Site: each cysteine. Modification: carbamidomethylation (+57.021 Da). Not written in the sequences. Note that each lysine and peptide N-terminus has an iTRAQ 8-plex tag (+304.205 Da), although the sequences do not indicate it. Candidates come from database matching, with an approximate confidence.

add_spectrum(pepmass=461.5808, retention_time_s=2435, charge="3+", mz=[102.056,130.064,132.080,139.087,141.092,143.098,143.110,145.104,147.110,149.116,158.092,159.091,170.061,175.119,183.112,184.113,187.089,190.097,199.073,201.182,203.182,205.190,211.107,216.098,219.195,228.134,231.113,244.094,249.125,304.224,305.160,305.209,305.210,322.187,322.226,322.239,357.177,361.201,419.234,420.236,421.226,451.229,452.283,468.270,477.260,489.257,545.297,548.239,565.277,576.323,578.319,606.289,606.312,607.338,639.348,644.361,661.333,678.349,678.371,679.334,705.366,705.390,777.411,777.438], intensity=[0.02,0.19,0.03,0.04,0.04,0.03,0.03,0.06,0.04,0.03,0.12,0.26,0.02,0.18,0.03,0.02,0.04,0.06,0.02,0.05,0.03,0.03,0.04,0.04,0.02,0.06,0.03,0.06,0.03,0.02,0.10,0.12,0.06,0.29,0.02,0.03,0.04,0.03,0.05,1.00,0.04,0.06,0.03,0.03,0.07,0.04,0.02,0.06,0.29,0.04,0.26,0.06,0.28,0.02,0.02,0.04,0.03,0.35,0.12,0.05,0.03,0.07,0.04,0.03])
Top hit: DWVLNEFR
How sure: secure, 99%
Elemental formula: C57[13C]7H95N16[15N]O17; Calculated mass: 1381.7297 Da; Precursor mass error: -6.6 ppm; Explained intensity: 66%; Backbone bonds with an ion: 7 of 7; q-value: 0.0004; From protein: RNA helicase (DDX17, A0ABI7YED6); Protein's organism: Felis catus
Peak identities: 102.056 Imm-E | 158.092 y1-NH3 | 159.091 Imm-W | 175.119 y1 | 216.098 int. NE-CO | 228.134 int. LN | 244.094 int. NE | 305.160 y2-NH3 | 305.210 tag ion | 322.187 y2 | 357.177 int. LNE | 420.236 b1 | 451.229 y3 | 548.239 y4-NH3 | 565.277 y4 | 578.319 a2 | 606.312 b2 | 661.333 y5-NH3 | 678.349 y5 | 705.390 b3 | 777.438 y6

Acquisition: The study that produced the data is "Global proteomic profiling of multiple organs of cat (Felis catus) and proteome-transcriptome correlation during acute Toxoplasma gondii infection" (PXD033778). Taxon: Felis catus. Enzyme used for proteolysis: trypsin. The instrument used was TripleTOF 5600.